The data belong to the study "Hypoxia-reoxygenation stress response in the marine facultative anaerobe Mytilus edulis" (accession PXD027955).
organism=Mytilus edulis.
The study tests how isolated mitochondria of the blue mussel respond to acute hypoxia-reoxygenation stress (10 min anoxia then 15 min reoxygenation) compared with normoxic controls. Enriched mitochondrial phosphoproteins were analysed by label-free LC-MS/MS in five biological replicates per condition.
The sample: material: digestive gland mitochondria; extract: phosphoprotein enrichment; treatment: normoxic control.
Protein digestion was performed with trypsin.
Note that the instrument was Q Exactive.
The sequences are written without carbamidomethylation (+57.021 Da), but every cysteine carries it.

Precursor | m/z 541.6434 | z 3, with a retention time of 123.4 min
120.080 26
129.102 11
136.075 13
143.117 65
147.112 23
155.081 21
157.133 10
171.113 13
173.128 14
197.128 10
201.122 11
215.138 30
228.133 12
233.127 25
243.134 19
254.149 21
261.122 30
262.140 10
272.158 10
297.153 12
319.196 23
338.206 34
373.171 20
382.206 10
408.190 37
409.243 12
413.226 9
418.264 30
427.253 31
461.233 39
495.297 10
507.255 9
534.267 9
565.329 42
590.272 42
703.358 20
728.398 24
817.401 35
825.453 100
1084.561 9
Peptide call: GITVQSVLPYFVATK
How sure: 0.99
Mods: none
Precursor error: +0.3 ppm
Share of listed intensity explained: 62%
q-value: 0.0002
Protein match: HSD17B12 (MEDL_24823, A0A8S3RWR4)
Position in protein: 202-216
Organism: Mytilus edulis
Observed mass: 1621.908 Da
Residues the ladder does not order: G1-I2, V4-L8, A13-T14
Ion assignments: 120.080 = imm. F, 129.102 = y1-H2O, 136.075 = imm. Y, 143.117 = a2, 147.112 = y1, 171.113 = b2, 197.128 = internal IT-H2O, 201.122 = y4-NH3^2, 215.138 = internal IT, 228.133 = internal VQ, 233.127 = internal PY-CO, 254.149 = b3-H2O, 261.122 = internal PY, 272.158 = b3, 319.196 = y3, 408.190 = internal PYF, 413.226 = y7^2, 418.264 = y4, 507.255 = internal PYFV, 565.329 = y5, 728.398 = y6, 825.453 = y7
Likely interfering peptide: ELLALPGINLEAQDK (3+, m/z 541.97): 243.134 = b2, 262.140 = y2, 427.253 = b4, 461.233 = y4, 590.272 = y5, 703.358 = y6, 817.401 = y7, 1084.561 = y10